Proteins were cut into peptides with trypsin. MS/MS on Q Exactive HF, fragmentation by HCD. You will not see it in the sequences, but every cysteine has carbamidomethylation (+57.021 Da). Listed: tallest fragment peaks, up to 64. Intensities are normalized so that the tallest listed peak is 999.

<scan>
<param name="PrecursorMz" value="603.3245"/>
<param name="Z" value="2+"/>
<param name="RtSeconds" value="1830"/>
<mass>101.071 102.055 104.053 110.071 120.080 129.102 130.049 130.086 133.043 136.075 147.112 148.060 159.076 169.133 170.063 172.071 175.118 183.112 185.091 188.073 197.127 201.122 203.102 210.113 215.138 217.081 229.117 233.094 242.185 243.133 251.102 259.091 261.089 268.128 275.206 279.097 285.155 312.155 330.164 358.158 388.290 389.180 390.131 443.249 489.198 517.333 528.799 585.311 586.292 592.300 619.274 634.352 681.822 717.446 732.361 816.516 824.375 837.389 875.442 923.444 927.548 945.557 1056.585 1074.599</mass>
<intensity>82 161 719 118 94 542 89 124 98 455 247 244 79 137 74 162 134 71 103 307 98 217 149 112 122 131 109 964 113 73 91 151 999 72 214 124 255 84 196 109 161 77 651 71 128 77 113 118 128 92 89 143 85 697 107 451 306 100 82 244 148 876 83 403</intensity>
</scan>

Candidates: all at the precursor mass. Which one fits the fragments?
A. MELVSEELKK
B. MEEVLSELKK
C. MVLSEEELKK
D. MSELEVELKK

B fits best. b and y ions matched in the spectrum: 7 for A, 11 for B, 5 for C and 5 for D.

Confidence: secure
Explained peaks:
ion	m/z
y1+	147.112
y2+	275.206
y3+	388.290
y4+	517.333
y6+	717.446
y7+	816.516
y8+	945.557
y9+	1074.599
b2+	261.089
b3+	390.131
b4+	489.198
y1-H2O+	129.102
y1-NH3+	130.086
y8-H2O+	927.548
y9-H2O+	1056.585
y9-H2O++	528.799
a2+	233.094
internal-LS-H2O	183.112
internal-LS	201.122
internal-EL-CO	215.138
internal-SE	217.081
internal-EV	229.117
internal-LK	242.185
internal-EL	243.133
internal-EE	259.091
internal-LSE-H2O	312.155
internal-LSE	330.164
internal-EEV	358.158
internal-LSEL	443.249
Imm-E	102.055
Imm-M	104.053